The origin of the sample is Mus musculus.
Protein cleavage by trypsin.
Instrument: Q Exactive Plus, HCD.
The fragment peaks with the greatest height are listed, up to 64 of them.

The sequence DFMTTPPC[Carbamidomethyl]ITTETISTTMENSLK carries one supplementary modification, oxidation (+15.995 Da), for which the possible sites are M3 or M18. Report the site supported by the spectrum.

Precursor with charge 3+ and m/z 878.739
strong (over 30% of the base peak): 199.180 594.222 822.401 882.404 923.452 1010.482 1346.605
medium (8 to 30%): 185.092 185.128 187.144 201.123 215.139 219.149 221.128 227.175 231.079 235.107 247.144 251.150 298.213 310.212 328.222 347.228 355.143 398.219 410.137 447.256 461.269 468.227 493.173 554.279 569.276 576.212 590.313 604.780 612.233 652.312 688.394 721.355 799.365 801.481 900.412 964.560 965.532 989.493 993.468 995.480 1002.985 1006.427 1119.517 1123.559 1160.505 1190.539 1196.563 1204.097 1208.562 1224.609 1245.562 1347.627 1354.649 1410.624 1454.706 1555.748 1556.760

The modification is on M3: DFM[Oxidation]TTPPC[Carbamidomethyl]ITTETISTTMENSLK. It is M3, and not M18, that fits y7 at 822.401, y8 at 923.452 and y9 at 1010.482.

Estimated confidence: high, 99%
Fragment matches: 347.228 y3, 461.269 y4, 590.313 y5, 721.355 y6, 822.401 y7, 923.452 y8, 1010.482 y9, 1123.559 y10, 1224.609 y11, 1454.706 y13, 1555.748 y14, 410.137 b3, 612.233 b5, 1002.985 y18-H2O 2+, 493.173 b4-H2O, 594.222 b5-H2O, 235.107 a2, 355.143 int. PPC[Carbamidomethyl], 468.227 int. PPC[Carbamidomethyl]I, 569.276 int. PPC[Carbamidomethyl]IT, 1556.760 y14 M+1